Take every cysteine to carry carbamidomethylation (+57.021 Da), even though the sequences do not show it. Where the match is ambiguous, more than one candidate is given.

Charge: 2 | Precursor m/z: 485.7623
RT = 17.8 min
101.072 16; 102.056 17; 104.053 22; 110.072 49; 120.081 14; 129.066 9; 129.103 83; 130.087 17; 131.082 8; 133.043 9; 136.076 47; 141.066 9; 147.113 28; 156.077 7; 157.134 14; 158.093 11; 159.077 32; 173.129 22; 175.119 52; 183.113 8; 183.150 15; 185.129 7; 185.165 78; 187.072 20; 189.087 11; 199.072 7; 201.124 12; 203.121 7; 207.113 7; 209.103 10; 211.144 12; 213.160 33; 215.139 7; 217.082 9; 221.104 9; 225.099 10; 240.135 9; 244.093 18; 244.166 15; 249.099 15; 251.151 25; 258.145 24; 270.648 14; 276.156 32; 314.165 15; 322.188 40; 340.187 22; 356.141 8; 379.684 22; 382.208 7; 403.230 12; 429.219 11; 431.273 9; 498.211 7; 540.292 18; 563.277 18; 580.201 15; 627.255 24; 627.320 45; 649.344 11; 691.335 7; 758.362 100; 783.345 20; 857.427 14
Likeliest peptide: LVMSHLDR, 0.99
Chemical formula: C41H71N13O12S; Monoisotopic mass: 969.5066 Da; Error: +3.6 ppm; Explained intensity: 39%; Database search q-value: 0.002; Observed mass: 969.510 Da
Marked peaks: imm. M at 104.053, imm. H at 110.072, y1-NH3 at 158.093, y1 at 175.119, a2 at 185.165, b2 at 213.160, y4^2 at 270.648, y5^2 at 314.165, MSH internal at 356.141, y6^2 at 379.684, y3 at 403.230, y7^2 at 429.219, y4 at 540.292, y5 at 627.320, y6 at 758.362, y7 at 857.427

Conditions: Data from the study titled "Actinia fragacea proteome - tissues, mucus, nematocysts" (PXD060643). Species sampled: Actinia fragacea. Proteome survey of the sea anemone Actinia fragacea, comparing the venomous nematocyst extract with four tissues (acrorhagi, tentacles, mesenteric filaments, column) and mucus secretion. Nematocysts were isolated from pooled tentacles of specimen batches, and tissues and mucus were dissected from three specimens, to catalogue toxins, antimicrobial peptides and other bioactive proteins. Enzyme: trypsin. Instrument = Q Exactive HF; fragmentation = HCD.